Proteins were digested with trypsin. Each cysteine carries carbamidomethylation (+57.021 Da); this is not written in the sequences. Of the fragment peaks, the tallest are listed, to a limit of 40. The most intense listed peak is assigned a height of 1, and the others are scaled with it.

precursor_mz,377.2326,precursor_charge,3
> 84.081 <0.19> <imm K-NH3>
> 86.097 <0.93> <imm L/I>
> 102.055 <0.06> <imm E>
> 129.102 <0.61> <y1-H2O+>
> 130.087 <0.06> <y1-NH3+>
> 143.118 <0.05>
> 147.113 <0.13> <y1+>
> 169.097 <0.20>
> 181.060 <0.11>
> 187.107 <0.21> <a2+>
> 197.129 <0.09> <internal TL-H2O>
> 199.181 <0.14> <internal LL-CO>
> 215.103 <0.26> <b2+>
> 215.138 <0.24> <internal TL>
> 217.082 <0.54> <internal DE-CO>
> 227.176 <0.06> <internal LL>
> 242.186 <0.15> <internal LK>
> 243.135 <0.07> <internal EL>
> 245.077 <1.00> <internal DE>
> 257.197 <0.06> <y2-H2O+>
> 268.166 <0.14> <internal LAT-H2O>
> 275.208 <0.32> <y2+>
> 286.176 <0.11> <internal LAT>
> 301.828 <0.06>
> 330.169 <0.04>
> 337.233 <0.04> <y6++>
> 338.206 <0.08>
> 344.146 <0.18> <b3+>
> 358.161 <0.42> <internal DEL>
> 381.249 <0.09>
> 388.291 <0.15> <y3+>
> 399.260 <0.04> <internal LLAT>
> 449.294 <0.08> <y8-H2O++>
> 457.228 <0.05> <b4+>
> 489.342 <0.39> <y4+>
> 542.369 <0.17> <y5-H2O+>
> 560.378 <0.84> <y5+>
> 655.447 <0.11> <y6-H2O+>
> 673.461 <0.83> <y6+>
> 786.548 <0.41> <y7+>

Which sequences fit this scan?
VDELLATLKK 99%

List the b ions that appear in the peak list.
b2, b3 and b4.

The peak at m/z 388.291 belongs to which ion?
The signal at m/z 388.291 corresponds to y3+, namely the last 3 residues (LKK), charge 1+.

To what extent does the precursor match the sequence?
The calculated m/z is 377.2324, so the error is +0.5 ppm.